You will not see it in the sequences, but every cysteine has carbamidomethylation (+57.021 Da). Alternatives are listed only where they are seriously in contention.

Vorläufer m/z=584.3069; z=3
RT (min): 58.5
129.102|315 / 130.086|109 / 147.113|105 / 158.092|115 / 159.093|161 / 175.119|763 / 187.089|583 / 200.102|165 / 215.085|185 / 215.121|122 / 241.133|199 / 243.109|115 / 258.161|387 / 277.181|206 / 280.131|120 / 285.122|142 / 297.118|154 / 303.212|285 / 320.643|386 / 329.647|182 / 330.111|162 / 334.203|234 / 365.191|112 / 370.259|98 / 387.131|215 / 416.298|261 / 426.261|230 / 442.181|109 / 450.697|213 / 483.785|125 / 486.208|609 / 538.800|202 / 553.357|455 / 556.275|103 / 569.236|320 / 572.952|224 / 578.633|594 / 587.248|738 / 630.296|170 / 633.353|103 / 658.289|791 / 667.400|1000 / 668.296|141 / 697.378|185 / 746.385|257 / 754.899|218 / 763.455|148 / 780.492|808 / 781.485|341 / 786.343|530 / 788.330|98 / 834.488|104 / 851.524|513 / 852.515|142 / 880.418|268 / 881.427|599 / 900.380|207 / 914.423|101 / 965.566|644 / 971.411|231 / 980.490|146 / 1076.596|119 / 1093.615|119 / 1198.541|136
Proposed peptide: M[Oxidation]ID[Dehydrated]GATAQNALNHIKR - 0.55; alternatively other - 0.45
Assignments:
- y1, 175.119
- y2, 303.212
- y3, 416.298
- y4, 553.357
- y4 2+, 277.181
- y5, 667.400
- y5 2+, 334.203
- y6, 780.492
- y7, 851.524
- y7 2+, 426.261
- y8, 965.566
- y9, 1093.615
- y11 2+, 633.353
- y13 2+, 697.378
- b5, 486.208
- b6, 587.248
- b7, 658.289
- b8, 786.343
- b9, 900.380
- b10, 971.411
- b12, 1198.541
- y1-NH3, 158.092
- y6-NH3, 763.455
- y7-NH3, 834.488
- y9-NH3, 1076.596
- y9-NH3 2+, 538.800
- b6-H2O, 569.236
- p-NH3 3+, 578.633
- internal AQ, 200.102
- internal QN, 243.109
- internal LNH, 365.191

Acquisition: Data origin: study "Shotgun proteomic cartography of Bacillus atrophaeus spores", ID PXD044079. The sample material stems from Bacillus atrophaeus ATCC 9372. Experimental condition: strain: ATCC 9372; material: spores; extract: SDS-PAGE single band, trypsin digest. Digestion protease: trypsin. Source instrument: Q Exactive HF.